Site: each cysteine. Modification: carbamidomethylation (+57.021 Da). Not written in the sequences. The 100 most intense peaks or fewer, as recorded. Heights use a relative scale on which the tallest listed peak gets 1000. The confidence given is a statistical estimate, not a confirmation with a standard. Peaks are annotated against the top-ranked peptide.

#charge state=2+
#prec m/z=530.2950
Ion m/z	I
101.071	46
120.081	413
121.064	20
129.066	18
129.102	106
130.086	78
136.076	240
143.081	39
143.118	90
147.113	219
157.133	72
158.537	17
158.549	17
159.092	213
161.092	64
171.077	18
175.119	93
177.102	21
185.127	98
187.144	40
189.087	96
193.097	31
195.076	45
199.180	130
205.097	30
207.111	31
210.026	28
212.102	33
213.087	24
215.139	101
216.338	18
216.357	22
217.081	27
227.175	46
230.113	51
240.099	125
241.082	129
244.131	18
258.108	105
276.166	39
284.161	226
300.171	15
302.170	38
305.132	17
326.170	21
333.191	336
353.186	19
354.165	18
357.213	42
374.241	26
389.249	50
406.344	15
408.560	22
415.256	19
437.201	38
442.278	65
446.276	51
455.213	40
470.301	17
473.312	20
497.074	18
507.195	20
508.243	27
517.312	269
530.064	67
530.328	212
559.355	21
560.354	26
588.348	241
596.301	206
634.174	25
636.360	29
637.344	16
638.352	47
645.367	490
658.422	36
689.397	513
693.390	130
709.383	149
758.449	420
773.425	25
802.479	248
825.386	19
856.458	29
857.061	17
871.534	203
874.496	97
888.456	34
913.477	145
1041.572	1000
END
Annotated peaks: y1 +K (147.113), y2 +W (333.191), y3 +L (446.276), y4 +A (517.312), y5 +A (588.348), y6 +T (689.397), y7 +I (802.479), b2 +QE (258.108), b8 (913.477), y1-H2O (129.102), y1-NH3 (130.086), b2-H2O (240.099), b2-NH3 (241.082), b3-H2O (353.186), b3-NH3 (354.165), b4-NH3 (455.213), b6-H2O (596.301), b7-H2O (709.383), a1 (101.071), a2 (230.113), internal TAA (244.131), internal ITAA (357.213), imm(W) (159.092)
ID: QEITAALWK, confident
Molecular formula: C49H78N12O14 | Theoretical neutral mass: 1058.5760 Da | Precursor mass error: -0.6 ppm | Intensity explained: 38% | Backbone bonds with an ion: 7 of 8 | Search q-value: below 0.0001 | Protein match: S-adenosylmethionine decarboxylase proenzyme (speD, P0A7F7) | Residues: 242-250 | Organism: Escherichia coli | Precursor neutral mass: 1058.575 Da | Stretches of unproven order: Q1-E2

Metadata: Source organism: Escherichia coli. Experimental condition: strain: chi1488 (minicell-producing); material: minicells (cell poles); extract: anti-GFP pull-down of MS2-GFP-bound RNA, on-bead tryptic digest. The sample was digested using trypsin. Data were collected on Q Exactive Plus. The software merged each recognised isotope cluster into one peak at charge 1.